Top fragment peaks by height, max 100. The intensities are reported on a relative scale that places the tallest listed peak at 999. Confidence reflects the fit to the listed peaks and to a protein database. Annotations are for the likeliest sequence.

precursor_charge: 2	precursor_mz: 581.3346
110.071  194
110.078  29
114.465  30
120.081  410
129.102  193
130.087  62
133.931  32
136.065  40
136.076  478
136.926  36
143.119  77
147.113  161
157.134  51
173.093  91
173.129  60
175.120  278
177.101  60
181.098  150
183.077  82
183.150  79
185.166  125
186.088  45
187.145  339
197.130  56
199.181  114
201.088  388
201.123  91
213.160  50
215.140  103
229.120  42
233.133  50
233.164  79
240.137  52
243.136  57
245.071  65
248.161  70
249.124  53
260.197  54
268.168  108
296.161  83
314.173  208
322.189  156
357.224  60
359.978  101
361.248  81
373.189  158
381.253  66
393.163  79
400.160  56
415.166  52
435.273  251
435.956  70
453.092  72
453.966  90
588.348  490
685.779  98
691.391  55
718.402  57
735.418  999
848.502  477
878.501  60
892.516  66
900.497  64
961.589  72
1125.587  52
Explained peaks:
175.12	y1 +R
588.35	y6
735.42	y7 +F
848.50	y8 +I
961.59	y9 +I
201.09	b2 +EA
314.17	b3 +I
183.08	b2-H2O
296.16	b3-H2O
173.09	a2
120.08	imm. F
Shortlist:
#1 EAIIFGSVVAR: 99%
Error: -0.6 ppm | Intensity explained: 42% | Bond coverage: 5 of 10 | Protein: Bystin (bys, P51406) | Species: Drosophila melanogaster | Precursor neutral mass: 1160.655 Da | Order not fixed by the main ion series: E1-A2, G6-A10

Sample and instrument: Sample origin: Drosophila melanogaster. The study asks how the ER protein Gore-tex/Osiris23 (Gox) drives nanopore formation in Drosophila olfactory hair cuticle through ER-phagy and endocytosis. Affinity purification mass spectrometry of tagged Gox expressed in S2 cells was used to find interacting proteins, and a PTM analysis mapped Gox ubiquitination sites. enzyme=trypsin.